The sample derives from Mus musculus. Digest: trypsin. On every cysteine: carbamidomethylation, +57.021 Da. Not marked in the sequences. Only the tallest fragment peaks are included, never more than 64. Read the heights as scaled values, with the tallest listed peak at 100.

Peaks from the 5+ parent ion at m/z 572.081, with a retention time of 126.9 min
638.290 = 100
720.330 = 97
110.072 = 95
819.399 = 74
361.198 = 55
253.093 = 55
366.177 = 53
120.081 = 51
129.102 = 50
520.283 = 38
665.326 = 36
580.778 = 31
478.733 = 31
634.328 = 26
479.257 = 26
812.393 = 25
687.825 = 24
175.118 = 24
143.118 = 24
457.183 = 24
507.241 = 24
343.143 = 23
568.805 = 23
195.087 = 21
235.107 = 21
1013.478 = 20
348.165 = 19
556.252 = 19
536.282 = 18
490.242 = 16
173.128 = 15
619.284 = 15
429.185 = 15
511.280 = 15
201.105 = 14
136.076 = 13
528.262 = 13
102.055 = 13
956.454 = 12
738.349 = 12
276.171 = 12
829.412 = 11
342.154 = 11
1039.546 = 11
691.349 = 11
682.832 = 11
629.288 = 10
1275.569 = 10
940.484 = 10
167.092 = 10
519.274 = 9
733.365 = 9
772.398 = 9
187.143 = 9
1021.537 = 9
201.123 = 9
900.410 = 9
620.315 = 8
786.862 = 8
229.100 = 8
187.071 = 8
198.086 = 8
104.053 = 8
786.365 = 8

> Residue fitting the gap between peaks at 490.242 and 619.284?
The distance between the peaks is 129.042, which fits the residue mass of glutamate (E), 129.043.

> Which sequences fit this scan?
HDIIGEFKVPMNTVDFGHVTEEWR, very strong

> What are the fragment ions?
- y1, 175.118
- y2, 361.198
- y3, 490.242
- y4, 619.284
- y5, 720.330
- y6, 819.399
- y7, 956.454
- y7++, 478.733
- y8, 1013.478
- y8++, 507.241
- y9++, 580.778
- y10, 1275.569
- y10++, 638.290
- y11++, 687.825
- y12++, 738.349
- b2, 253.093
- b3, 366.177
- b4, 479.257
- b5, 536.282
- b6, 665.326
- b7, 812.393
- b8, 940.484
- b9, 1039.546
- b9++, 520.283
- b10++, 568.805
- b11++, 634.328
- b12++, 691.349
- y10-H2O++, 629.288
- y13-H2O++, 786.365
- y13-NH3++, 786.862
- y15-H2O++, 900.410
- b3-H2O, 348.165
- b9-H2O, 1021.537
- b9-H2O++, 511.280
- b12-NH3++, 682.832
- b13-NH3++, 733.365
- int GH-CO, 167.092
- int TV-CO, 173.128
- int GE, 187.071
- int GH, 195.087
- int PM-CO, 201.105
- int TV, 201.123
- int PM, 229.100
- int FK, 276.171
- int FGH, 342.154
- int PMN, 343.143
- int DFGH, 457.183
- Imm-E, 102.055
- Imm-M, 104.053
- Imm-H, 110.072
- Imm-F, 120.081

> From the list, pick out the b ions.
b2, b3, b4, b5, b6, b7, b8, b9, b10, b11 and b12.

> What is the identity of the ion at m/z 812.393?
m/z 812.393 is due to b7, that is, the first 7 residues (HDIIGEF), charge 1+.